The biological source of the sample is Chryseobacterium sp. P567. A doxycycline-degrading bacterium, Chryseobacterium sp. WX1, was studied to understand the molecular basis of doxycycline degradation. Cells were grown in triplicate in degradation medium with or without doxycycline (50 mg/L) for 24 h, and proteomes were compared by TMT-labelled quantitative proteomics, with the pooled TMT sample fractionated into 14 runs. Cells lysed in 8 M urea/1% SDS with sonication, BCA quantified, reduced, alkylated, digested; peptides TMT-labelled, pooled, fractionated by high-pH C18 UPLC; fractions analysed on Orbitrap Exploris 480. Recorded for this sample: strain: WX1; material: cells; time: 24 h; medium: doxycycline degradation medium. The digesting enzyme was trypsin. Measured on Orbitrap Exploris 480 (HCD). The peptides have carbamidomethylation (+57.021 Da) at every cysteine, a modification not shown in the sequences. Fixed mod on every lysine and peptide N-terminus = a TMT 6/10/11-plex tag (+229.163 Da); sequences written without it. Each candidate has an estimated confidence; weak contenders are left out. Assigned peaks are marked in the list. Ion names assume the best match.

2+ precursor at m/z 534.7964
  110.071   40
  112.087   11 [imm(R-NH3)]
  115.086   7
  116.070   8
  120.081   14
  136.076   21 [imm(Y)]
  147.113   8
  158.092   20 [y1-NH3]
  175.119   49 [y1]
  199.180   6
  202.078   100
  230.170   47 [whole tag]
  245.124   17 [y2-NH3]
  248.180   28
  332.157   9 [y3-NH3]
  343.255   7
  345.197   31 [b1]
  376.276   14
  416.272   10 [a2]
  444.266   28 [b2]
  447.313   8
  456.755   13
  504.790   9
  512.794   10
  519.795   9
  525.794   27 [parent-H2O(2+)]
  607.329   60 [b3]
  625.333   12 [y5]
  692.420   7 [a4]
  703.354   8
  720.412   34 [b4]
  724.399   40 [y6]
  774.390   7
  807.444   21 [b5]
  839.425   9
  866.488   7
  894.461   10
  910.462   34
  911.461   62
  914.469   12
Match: N[Deamidated]VYLSSR, 99%
PTMs: deamidation on N1; Elemental formula: C44[13C]4H78N11[15N]O15; Calculated mass: 1067.5814 Da; Backbone bonds with an ion: 6 of 6; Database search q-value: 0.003; Order taken from the database: none